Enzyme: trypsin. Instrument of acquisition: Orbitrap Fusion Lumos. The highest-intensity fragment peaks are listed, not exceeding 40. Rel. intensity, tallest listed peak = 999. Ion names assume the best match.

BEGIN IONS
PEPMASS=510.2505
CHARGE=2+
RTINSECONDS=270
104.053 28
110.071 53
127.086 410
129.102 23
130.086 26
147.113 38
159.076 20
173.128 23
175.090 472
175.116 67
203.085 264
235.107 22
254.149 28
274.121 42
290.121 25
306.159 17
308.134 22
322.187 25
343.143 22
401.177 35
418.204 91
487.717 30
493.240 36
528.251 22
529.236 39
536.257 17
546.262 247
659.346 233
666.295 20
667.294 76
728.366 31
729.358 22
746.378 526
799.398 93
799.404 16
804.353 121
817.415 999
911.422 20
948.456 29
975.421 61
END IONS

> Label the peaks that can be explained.
y1	175.116
y3	418.204
y4	546.262
y5	659.346
y6	746.378
y7	817.415
y8	948.456
b2	203.085
b3	274.121
y3-17	401.177
y4-18	528.251
y4-17	529.236
y6-18	728.366
y6-17	729.358
y7-18	799.404
b4-18	343.143
a2	175.090
AS internal	159.076
imm M	104.053

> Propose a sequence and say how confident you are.
AMASLQNER
Conf.: very strong, 99%

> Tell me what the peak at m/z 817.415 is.
The signal at m/z 817.415 is annotated y7: the last 7 residues (ASLQNER), charge 1+.

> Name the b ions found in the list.
b2 and b3.

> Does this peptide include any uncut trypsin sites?
Zero.